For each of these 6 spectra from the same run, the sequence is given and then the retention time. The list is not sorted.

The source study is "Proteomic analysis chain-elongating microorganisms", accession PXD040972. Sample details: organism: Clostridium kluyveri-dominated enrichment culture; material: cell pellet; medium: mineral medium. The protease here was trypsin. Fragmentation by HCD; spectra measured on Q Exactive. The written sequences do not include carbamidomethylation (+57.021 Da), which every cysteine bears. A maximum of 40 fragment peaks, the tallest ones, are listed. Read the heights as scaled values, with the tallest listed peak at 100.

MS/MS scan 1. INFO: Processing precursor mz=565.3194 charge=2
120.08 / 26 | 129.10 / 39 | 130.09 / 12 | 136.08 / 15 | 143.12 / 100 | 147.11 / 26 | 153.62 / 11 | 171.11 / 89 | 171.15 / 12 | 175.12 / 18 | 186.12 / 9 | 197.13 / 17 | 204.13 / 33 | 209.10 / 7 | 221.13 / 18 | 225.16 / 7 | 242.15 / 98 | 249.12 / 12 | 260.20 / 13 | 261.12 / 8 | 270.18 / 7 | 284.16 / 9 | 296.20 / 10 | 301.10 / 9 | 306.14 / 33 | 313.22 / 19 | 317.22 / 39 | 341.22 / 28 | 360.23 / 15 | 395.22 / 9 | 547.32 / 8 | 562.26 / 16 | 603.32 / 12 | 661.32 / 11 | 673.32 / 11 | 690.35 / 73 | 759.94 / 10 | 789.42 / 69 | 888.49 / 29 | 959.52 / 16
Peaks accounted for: y1 +K at 147.11; y3 +GR at 360.23; y5 +NE at 603.32; y6 +S at 690.35; y7 +V at 789.42; y7^2 at 395.22; y8 +V at 888.49; y9 +A at 959.52; b2 +GL at 171.11; b3 +A at 242.15; b4 +V at 341.22; y1-H2O at 129.10; y1-NH3 at 130.09; y6-NH3 at 673.32; a2 at 143.12; a4 at 313.22; internal-AVV at 270.18
Likeliest peptide: GLAVVSNEGRK 98%
tR = 15.0 min

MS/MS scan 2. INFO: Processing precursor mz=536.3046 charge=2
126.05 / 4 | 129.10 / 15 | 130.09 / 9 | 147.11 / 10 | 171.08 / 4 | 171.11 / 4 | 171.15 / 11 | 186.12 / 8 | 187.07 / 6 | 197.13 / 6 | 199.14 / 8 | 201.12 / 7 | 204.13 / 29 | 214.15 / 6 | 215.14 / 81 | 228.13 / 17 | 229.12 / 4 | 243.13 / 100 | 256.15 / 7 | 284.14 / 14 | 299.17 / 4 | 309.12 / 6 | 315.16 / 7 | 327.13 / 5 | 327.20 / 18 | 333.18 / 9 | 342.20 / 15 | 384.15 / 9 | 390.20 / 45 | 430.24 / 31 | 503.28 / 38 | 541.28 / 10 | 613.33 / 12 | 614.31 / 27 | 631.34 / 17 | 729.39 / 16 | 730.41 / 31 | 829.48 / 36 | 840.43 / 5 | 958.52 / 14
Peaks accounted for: y1 +K at 147.11; y2 +G at 204.13; y3 +E at 333.18; y4 +G at 390.20; y5 +I at 503.28; y6 +Q at 631.34; y7 +V at 730.41; y8 +V at 829.48; y9 +E at 958.52; b2 +IE at 243.13; b3 +V at 342.20; y1-H2O at 129.10; y1-NH3 at 130.09; y2-H2O at 186.12; y3-H2O at 315.16; y6-H2O at 613.33; y6-NH3 at 614.31; a2 at 215.14; internal-IG at 171.11; internal-VV-CO at 171.15; internal-GE at 187.07; internal-VV at 199.14; internal-EV-CO at 201.12; internal-VQ at 228.13; internal-EV at 229.12; internal-QIG at 299.17; internal-VVQ at 327.20
Likeliest peptide: IEVVQIGEGK 99%
tR = 48.2 min

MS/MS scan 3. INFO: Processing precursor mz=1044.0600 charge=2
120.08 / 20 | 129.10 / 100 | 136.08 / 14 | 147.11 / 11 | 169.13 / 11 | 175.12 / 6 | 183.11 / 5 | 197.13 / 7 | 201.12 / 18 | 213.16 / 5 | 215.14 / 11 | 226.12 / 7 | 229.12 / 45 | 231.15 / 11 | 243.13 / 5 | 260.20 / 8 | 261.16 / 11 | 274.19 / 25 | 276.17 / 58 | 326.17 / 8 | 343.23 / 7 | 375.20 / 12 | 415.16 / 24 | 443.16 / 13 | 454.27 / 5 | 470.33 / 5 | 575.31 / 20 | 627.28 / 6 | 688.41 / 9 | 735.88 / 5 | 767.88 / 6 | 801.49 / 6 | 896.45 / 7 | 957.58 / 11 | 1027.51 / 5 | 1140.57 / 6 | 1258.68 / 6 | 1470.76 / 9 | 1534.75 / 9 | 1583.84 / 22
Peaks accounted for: y1 +K at 147.11; y2 +N at 261.16; y3 +N at 375.20; y5 +SL at 575.31; y6 +L at 688.41; y7 +I at 801.49; y9 +GV at 957.58; y11 +WD at 1258.68; y14 +PVE at 1583.84; b2 +VE at 229.12; y1-H2O at 129.10; a2 at 201.12; internal-PVE at 326.17; internal-KPVE at 454.27; internal-PVEWD at 627.28; immonium F at 120.08
Likeliest peptide: VEFKPVEWDGVILSLNNK 99%
tR = 109.7 min

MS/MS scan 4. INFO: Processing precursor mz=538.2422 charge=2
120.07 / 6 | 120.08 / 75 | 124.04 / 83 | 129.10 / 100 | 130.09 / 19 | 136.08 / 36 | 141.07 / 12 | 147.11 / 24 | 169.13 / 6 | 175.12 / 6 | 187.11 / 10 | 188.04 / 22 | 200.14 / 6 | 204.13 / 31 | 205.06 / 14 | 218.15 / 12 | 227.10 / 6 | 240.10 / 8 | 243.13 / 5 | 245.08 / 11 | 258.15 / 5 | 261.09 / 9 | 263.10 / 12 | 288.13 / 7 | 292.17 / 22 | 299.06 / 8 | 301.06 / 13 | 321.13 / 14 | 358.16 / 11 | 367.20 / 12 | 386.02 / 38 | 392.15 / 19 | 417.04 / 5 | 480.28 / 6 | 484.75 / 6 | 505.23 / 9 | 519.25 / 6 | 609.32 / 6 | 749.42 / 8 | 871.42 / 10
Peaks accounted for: y2 +KG at 204.13; y3 +Y at 367.20; y4 +L at 480.28; y5 +E at 609.32; y7 +FD at 871.42; b2 +GM[+15.9949] at 205.06; y2-NH3 at 187.11; b2-CH4SO at 141.07; b3-CH4SO at 288.13; internal-DEL at 358.16; internal-FDE at 392.15; internal-FDEL at 505.23; immonium F at 120.08; immonium Y at 136.08
Likeliest peptide: GM[+15.9949]FDELYKG 99%
tR = 64.1 min

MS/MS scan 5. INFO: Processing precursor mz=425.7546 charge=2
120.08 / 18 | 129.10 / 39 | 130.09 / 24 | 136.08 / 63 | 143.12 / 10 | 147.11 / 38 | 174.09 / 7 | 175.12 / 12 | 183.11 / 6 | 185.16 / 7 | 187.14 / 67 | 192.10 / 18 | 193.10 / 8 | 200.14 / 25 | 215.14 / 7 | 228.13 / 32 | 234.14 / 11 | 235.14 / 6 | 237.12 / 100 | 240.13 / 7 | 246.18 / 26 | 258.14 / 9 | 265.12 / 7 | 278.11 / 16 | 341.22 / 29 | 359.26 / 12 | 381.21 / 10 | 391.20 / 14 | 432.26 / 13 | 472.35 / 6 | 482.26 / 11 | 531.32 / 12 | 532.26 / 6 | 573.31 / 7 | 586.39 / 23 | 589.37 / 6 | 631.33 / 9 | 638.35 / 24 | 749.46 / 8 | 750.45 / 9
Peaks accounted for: y1 +K at 147.11; y2 +V at 246.18; y3 +I at 359.26; y4 +L at 472.35; y5 +N at 586.39; y6 +Y at 749.46; b2 +TY at 265.12; y1-H2O at 129.10; y1-NH3 at 130.09; a2 at 237.12; internal-NL-CO at 200.14; internal-NL at 228.13; internal-YN at 278.11; internal-NLI at 341.22; internal-YNL at 391.20; immonium Y at 136.08
Likeliest peptide: TYNLIVK 99%
tR = 43.5 min

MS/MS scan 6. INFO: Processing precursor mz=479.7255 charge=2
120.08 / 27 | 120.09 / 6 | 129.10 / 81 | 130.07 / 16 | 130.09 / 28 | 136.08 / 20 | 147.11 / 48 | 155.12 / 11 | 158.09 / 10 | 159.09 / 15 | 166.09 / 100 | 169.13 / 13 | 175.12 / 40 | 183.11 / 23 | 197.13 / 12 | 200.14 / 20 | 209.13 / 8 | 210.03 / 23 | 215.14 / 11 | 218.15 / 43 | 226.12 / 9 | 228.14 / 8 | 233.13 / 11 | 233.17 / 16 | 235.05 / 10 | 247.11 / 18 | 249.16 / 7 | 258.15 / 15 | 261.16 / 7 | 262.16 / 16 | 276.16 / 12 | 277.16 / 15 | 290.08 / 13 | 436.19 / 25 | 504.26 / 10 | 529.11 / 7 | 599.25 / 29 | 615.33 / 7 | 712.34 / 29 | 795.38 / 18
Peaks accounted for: y1 +K at 147.11; y2 +E at 276.16; y3 +C at 436.19; y4 +Y at 599.25; y5 +L at 712.34; b2 +VM[+15.9949] at 247.11; y1-H2O at 129.10; y1-NH3 at 130.09; y2-H2O at 258.15; y6-CH4SO at 795.38; b2-CH4SO at 183.11; immonium Y at 136.08
Likeliest peptide: VM[+15.9949]LYCEK 90%
tR = 25.5 min